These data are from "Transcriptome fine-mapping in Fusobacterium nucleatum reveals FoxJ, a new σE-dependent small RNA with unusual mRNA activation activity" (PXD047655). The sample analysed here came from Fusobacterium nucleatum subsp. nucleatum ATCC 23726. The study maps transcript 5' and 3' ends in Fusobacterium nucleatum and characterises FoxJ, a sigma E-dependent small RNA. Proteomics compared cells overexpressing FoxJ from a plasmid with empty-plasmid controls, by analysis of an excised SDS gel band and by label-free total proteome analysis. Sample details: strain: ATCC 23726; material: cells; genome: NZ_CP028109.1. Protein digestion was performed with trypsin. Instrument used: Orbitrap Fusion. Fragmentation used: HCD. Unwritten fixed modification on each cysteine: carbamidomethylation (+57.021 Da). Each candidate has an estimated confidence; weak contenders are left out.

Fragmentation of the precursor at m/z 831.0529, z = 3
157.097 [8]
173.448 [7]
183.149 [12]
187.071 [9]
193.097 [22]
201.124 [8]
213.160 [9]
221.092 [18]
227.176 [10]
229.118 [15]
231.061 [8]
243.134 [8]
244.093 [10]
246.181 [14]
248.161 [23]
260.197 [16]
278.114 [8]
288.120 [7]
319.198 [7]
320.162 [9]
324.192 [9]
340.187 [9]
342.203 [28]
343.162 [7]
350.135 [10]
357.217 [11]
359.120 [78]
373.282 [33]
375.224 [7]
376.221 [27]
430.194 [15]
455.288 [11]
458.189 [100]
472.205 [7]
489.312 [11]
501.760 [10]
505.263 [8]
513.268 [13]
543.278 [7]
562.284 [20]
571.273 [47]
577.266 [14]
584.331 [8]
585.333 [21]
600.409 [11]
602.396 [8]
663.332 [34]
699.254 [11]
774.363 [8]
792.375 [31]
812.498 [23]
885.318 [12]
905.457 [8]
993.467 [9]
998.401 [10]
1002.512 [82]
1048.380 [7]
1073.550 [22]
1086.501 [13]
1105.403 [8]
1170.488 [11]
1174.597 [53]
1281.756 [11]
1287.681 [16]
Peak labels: 248.161 y(2); 319.198 y(3); 376.221 y(4); 505.263 y(5); 562.284 y(6); 663.332 y(7); 792.375 y(8); 905.457 y(9); 1002.512 y(10); 501.760 y(10)++; 1073.550 y(11); 1174.597 y(12); 1287.681 y(13); 993.467 y(19)++; 1086.501 y(21)++; 157.097 b(2); 320.162 b(3); 774.363 y(8)-H2O; 244.093 GEG internal; 278.114 GYG internal; 288.120 GET internal; 340.187 PIE internal; 350.135 YGE internal
Best match: VGYGETCDANHITAPIETGEGATK (confidence 99%)
PTMs: only the fixed ones; Molecular formula: C104H163N29O40S; Monoisotopic mass: 2490.1333 Da; Precursor error: +1.4 ppm; Matched intensity: 38%; Bonds covered: 15 of 23; Protein match: 3-oxoacyl-[acyl-carrier-protein] synthase 2 (fabF, D5RC74); Precursor neutral mass: 2490.137 Da; Peptide ends: one end was not made by the enzyme; Order not fixed by the main ion series: V1-G2, G4-E5, T6-H11, T23-K24